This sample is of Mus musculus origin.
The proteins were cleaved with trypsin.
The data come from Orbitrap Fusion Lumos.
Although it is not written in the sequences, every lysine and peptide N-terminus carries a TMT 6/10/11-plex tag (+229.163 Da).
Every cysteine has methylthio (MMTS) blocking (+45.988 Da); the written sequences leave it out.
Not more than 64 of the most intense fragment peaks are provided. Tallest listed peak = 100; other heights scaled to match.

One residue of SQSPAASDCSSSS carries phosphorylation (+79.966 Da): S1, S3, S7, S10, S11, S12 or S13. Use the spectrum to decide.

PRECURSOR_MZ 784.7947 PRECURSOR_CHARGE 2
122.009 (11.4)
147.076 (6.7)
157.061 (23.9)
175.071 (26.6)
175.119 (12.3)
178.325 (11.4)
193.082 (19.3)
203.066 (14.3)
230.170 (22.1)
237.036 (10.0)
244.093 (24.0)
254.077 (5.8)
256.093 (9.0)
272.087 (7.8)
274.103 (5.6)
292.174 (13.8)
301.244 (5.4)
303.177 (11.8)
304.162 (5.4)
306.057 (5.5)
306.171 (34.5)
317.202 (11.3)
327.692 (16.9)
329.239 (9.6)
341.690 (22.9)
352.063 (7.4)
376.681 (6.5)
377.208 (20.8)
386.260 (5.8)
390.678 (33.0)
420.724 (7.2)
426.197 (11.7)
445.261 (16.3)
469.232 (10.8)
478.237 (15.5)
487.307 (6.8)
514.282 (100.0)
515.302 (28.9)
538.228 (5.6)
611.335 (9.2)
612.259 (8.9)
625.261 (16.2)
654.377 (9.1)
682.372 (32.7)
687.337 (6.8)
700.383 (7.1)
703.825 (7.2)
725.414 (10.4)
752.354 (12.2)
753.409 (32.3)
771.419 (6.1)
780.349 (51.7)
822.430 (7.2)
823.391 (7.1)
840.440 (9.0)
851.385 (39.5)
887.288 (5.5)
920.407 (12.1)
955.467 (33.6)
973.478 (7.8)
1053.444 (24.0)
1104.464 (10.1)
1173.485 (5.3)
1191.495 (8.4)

The site of modification is S3; the peptide is SQS[Phospho]PAASDCSSSS. Modification at S3 explains b1 at 317.202 and b2 at 445.261; modification at S1 does not. Judged by b3 at 612.259, b5 at 780.349 and b6 at 851.385, the fit is to S3 and not to S7. Modification at S3 explains b5 at 780.349, b6 at 851.385 and b8 at 1053.444; modification at S10 does not.

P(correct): 0.99
Peak assignments: 193.082: y2, 317.202: b1, 445.261: b2, 612.259: b3, 780.349: b5, 851.385: b6, 1053.444: b8, 175.071: y2-H2O, 514.282: b3-H3PO4, 611.335: b4-H3PO4, 682.372: b5-H3PO4, 753.409: b6-H3PO4, 840.440: b7-H3PO4, 920.407: b7-H2O, 955.467: b8-H3PO4, 1104.464: b9-H3PO4, 1191.495: b10-H3PO4, 752.354: a5, 823.391: a6, 203.066: int. SD, 237.036: int. CS, 256.093: int. ASD-H2O, 274.103: int. ASD, 352.063: int. SDC, 230.170: cleaved tag